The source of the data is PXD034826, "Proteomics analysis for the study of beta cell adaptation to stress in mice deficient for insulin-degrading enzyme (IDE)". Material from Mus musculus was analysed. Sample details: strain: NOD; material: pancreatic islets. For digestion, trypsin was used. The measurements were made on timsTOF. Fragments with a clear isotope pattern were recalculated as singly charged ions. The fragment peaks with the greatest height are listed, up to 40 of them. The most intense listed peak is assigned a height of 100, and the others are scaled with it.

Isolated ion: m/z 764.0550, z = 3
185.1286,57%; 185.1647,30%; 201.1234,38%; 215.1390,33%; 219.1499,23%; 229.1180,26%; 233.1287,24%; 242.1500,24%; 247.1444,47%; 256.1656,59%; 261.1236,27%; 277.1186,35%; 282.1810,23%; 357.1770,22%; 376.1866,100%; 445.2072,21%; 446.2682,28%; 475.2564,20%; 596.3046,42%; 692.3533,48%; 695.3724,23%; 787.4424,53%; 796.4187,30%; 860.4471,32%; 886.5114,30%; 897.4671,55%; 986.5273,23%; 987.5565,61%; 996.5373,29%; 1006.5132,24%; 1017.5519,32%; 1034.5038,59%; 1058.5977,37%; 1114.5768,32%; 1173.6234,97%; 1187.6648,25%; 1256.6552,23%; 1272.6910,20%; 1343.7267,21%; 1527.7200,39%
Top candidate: [+57.0215]-FRPSFPASSPYVTTVGGTSFK
Match confidence: unlikely
Explained peaks: 596.3046 (y6), 695.3724 (y7), 796.4187 (y8), 897.4671 (y9), 996.5373 (y10), 1256.6552 (y12), 692.3533 (b5), 860.4471 (b7), 1034.5038 (b9), 1006.5132 (a9)